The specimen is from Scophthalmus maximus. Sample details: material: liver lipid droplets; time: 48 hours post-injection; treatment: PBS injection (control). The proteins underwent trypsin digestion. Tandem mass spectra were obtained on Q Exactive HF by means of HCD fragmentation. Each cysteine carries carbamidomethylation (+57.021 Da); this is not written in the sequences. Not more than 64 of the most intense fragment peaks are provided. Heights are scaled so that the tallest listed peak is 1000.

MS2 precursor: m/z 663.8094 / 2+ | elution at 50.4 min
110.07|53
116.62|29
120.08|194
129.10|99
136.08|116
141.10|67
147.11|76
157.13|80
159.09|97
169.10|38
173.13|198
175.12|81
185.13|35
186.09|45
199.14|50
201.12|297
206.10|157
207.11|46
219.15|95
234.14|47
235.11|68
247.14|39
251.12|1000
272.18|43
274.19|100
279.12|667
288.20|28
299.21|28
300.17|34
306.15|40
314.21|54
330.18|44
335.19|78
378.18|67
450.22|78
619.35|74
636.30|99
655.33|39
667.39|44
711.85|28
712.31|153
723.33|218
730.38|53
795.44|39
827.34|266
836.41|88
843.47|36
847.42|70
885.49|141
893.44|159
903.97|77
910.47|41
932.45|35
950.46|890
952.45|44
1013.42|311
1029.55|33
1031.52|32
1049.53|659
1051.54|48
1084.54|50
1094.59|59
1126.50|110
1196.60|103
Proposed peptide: SLLWDYCDVR, probability 0.99
PTMs: only the fixed ones; Monoisotopic mass: 1325.6074 Da; Observed mass: 1325.604 Da; Order taken from the database: S1-L2, Y6-D8
Fragment ions:
  175.12 y1 +R
  274.19 y2 +V
  712.31 y5 +YCD
  827.34 y6 +D
  1013.42 y7 +W
  1126.50 y8 +L
  201.12 b2 +SL
  314.21 b3 +L
  173.13 a2
  136.08 Imm-Y
  159.09 Imm-W